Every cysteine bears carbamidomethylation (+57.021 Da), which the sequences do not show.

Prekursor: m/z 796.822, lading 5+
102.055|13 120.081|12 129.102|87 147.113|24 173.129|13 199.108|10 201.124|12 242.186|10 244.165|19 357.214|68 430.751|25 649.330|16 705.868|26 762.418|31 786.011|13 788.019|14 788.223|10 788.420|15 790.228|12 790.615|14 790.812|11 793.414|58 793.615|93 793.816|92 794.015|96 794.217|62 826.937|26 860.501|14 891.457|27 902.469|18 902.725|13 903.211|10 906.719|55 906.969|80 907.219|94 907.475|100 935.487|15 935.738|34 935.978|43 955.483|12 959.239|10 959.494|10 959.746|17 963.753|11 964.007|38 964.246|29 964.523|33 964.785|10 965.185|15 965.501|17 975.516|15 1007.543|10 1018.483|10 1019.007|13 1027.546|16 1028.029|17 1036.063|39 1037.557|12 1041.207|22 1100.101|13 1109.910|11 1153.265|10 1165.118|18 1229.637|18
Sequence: KLDPAQSASRENLLEEQGSIALRQEQIDNQTRITK
Probability: 90%
Modifications: none
From protein: Spectrin alpha chain, non-erythrocytic 1 (SPTAN1, Q13813)
Protein's organism: Homo sapiens
Residues whose order the peaks leave open: K1-L2, P4-Q6, S7-N12, S19-I27, N29-T34
Labelled peaks: 794.015: p-NH3 5+ 3rd isotope, 793.615: p-NH3 5+ isotope, 793.816: p-NH3 5+ 2nd isotope, 129.102: y1-H2O, 357.214: b3, 793.414: p-NH3 5+, 1036.063: y18 2+, 762.418: b14 2+, 891.457: b16 2+, 705.868: b13 2+, 826.937: b15 2+, 430.751: y7 2+, 147.113: y1, 1027.546: y18-NH3 2+, 649.330: b12 2+, 975.516: y8, 860.501: y7, 1100.101: y19 2+, 102.055: immonium E, 1019.007: b19-NH3 2+, 955.483: b17 2+, 1037.557: b10-NH3, 1109.910: y29 3+, 1007.543: y17 2+, 242.186: b2

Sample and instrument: Sample organism: Homo sapiens. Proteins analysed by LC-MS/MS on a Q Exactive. Experimental condition: method: Q Exactive, LC-MS/MS. Protease used: trypsin. The data were collected using HCD fragmentation.